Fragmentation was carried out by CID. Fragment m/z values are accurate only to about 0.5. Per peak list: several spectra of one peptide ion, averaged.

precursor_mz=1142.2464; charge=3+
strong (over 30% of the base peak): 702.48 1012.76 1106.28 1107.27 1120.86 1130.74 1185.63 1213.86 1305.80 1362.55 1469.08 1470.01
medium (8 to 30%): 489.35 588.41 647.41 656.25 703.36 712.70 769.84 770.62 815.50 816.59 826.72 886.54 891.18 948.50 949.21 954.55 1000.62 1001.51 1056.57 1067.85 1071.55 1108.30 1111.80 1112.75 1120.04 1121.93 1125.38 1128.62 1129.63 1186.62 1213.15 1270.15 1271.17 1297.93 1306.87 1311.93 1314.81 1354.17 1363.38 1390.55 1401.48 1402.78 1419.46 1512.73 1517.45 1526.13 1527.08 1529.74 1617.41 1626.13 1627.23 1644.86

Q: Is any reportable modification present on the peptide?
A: Yes. Modification(s): an iTRAQ 8-plex tag on the N-terminus.

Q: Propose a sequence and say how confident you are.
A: (+304.21)-LNDGHILQDIDIEDQSEGGANALNVNSLR, very strong, 99%

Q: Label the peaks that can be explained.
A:
489.35  y4
588.41  y5
647.41  b3
702.48  y6
703.36  y6 iso1
712.70  b10++
815.50  y7
816.59  y7 iso1
826.72  b12++
886.54  y8
891.18  b13++
948.50  b14++
954.55  b6
1000.62  y9
1012.76  b15++
1071.55  y10
1120.86  b17++
1128.62  y11
1185.63  y12
1186.62  y12 iso1
1213.15  b20++
1270.15  b21++
1305.80  b22++
1314.81  y13
1362.55  b23++
1419.46  b24++
1469.08  b25++
1512.73  y15-NH3
1526.13  b26++
1529.74  y15
1626.13  b28++
1644.86  y16